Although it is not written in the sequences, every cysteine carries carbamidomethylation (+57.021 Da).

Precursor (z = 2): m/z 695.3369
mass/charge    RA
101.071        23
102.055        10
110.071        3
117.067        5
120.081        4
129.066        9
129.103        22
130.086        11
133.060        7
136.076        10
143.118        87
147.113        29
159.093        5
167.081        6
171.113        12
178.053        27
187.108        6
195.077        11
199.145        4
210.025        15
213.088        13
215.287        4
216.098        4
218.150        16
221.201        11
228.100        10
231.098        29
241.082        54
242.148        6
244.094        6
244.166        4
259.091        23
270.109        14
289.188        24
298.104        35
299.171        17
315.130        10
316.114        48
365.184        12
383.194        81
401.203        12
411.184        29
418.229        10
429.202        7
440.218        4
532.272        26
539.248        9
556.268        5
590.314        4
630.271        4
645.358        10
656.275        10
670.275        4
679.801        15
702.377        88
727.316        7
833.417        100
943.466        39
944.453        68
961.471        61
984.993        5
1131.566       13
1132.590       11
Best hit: EEGIQMGLNEAAK (confidence 99%)
Modifications: none | Molecular formula: C57H96N16O22S | Mass error: -1.0 ppm | Bonds covered: 11 of 12 | Neutral mass: 1388.659 Da | Residues the ladder does not order: none
Marked peaks: 147.113 (y1) | 218.150 (y2) | 289.188 (y3) | 418.229 (y4) | 532.272 (y5) | 645.358 (y6) | 702.377 (y7) | 833.417 (y8) | 961.471 (y9) | 1131.566 (y11) | 259.091 (b2) | 316.114 (b3) | 429.202 (b4) | 129.103 (y1-H2O) | 130.086 (y1-NH3) | 401.203 (y4-NH3) | 943.466 (y9-H2O) | 944.453 (y9-NH3) | 241.082 (b2-H2O) | 298.104 (b3-H2O) | 411.184 (b4-H2O) | 539.248 (b5-H2O) | 670.275 (b6-H2O) | 727.316 (b7-H2O) | 102.055 (a1) | 231.098 (a2) | 143.118 (internal GI-CO) | 171.113 (internal GI) | 216.098 (internal NE-CO) | 242.148 (internal IQ) | 244.094 (internal NE) | 299.171 (internal GIQ) | 315.130 (internal NEA) | 101.071 (immonium Q)

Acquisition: The sample was digested using trypsin. The experiment used Orbitrap Fusion as its mass spectrometer. The peak lists were processed by MaxQuant, which moves fragments of known charge to their 1+ m/z.